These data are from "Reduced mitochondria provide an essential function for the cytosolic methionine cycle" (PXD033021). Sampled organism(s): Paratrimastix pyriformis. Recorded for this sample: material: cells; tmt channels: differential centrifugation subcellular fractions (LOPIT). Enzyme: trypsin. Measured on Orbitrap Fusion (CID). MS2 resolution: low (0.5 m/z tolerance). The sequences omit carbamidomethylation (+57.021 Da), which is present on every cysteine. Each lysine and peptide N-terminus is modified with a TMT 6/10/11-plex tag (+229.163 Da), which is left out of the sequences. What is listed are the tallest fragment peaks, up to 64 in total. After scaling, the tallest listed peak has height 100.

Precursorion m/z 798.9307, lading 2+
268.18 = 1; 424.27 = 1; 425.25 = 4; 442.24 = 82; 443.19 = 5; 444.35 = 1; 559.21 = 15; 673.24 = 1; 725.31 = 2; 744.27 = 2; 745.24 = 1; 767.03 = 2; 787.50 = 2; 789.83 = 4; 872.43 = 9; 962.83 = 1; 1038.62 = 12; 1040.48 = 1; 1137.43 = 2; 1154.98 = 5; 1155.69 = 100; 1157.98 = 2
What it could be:
* TLDGGAQPADPGLR (0.99)
Cleavages seen: 4 of 13; Protein match: 3'-5' exonuclease domain-containing protein (PAPYR_2681, A0ABQ8UNW7); Position in protein: 2468-2481; Neutral mass: 1595.847 Da; Order not shown by the fragments: T1-D3, G4-Q7, P8-A9, P11-R14
Annotated peaks: 425.25: y(4)-NH3 | 442.24: y(4) | 443.19: y(4) isotope | 559.21: b(3) | 725.31: y(7) | 789.83: precursor-H2O^2+ | 872.43: b(7) | 1038.62: y(11) | 1040.48: b(9) | 1155.69: b(10)